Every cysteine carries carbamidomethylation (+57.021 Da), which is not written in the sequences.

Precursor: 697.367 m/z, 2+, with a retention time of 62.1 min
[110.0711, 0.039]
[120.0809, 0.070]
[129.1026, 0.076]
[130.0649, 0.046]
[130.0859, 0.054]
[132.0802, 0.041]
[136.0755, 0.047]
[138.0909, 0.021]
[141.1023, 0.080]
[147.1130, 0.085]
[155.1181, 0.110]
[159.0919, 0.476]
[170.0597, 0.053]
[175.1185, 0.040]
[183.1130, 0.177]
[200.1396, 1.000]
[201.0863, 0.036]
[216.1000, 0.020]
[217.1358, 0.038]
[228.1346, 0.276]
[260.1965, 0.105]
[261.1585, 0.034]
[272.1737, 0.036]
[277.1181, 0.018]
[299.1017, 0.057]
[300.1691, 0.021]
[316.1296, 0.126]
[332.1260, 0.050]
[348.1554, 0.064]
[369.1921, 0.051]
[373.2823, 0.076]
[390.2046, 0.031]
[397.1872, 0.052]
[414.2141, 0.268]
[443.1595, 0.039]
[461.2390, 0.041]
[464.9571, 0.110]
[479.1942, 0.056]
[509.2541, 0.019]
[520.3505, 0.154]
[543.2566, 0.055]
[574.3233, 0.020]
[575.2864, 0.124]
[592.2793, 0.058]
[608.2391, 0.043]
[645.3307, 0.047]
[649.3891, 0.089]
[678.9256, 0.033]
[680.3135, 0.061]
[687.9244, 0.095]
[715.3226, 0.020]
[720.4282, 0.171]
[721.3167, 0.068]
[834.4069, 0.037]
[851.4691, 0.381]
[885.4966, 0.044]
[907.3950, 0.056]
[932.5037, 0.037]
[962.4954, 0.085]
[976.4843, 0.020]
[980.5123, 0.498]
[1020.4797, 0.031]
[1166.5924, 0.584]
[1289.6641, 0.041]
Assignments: 147.1130 is y1, 260.1965 is y2, 373.2823 is y3, 520.3505 is y4, 649.3891 is y5, 720.4282 is y6, 851.4691 is y7, 980.5123 is y8, 1166.5924 is y9, 228.1346 is b2, 414.2141 is b3, 543.2566 is b4, 129.1026 is y1-H2O, 130.0859 is y1-NH3, 962.4954 is y8-H2O, 575.2864 is y9-NH3++, 397.1872 is b3-NH3, 200.1396 is a2, 201.0863 is int AE, 261.1585 is int FL, 272.1737 is int LW-CO, 277.1181 is int EF, 300.1691 is int LW, 316.1296 is int WE, 332.1260 is int EMA, 348.1554 is int AEF, 390.2046 is int EFL, 461.2390 is int AEFL, 479.1942 is int MAEF, 120.0809 is F immonium, 159.0919 is W immonium
Assignment: NLWEMAEFLLK, high
PTMs: none
Calculated monoisotopic mass: 1392.7112 Da
Explained intensity: 75%
Bonds covered: 9 of 10
Protein match: N-acetylglucosamine-1-phosphodiester alpha-N-acetylglucosaminidase (NAGPA, Q9UK23)
Precursor neutral mass: 1392.719 Da
Order taken from the database: N1-L2

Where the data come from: The origin of the sample is Homo sapiens. Fragmentation was carried out by HCD.